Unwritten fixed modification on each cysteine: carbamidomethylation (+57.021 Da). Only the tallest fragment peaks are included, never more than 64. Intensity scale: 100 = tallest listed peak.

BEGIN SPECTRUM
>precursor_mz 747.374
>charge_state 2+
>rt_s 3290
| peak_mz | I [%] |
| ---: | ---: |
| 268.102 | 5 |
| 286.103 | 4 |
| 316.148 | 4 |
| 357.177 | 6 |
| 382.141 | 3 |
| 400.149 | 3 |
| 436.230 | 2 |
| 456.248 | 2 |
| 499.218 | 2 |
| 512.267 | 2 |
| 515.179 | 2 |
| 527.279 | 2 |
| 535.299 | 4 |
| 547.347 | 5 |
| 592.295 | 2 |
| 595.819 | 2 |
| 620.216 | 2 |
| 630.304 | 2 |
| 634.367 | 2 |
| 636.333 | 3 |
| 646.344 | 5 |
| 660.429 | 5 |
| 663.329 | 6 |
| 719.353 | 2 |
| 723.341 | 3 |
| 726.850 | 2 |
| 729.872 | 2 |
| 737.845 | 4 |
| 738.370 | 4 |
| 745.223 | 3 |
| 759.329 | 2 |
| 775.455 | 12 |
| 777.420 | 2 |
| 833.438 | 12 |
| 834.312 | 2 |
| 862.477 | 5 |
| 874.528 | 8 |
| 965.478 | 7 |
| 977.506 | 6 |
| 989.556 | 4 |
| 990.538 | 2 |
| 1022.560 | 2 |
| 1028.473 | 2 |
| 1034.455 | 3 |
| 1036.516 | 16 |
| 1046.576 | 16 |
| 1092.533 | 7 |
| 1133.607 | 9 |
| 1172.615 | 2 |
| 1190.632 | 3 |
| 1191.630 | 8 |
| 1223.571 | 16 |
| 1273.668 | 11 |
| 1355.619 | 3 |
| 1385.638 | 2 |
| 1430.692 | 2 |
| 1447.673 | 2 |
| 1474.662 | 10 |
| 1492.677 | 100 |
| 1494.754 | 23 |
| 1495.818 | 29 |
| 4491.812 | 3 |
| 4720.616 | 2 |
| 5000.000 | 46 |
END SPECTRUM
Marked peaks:
ion	m/z
y5	547.347
y6	660.429
y7	775.455
y8	874.528
y9	989.556
y10	1046.576
y11	1133.607
y12	1190.632
y12++	595.819
y13++	646.344
b7	620.216
b9	834.312
y12-H2O	1172.615
y13-H2O	1273.668
b3-H2O	286.103
p-H2O++	738.370
Sequences that fit:
#1 DSTGSGDVDISTIVK, probability 0.99
Mods: none
Theoretical neutral mass: 1492.7257 Da
Share of listed intensity explained: 20%
Bond coverage: 9 of 14
Measured neutral mass: 1492.733 Da
Stretches of unproven order: D1-S2, S11-K15
Likely also present: HMMDDDLVVFNR, charge 2, m/z 746.34; its peaks: b3 400.149, y3 436.230, b4 515.179, y4 535.299, y5 634.367, y7 862.477, y8 977.506, y9 1092.533, y10 1223.571

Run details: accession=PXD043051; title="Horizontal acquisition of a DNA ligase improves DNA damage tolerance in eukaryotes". Species sampled: Adineta vaga. Sample details: material: whole animal soluble protein extract. The proteins underwent trypsin digestion. Data were collected on timsTOF Pro.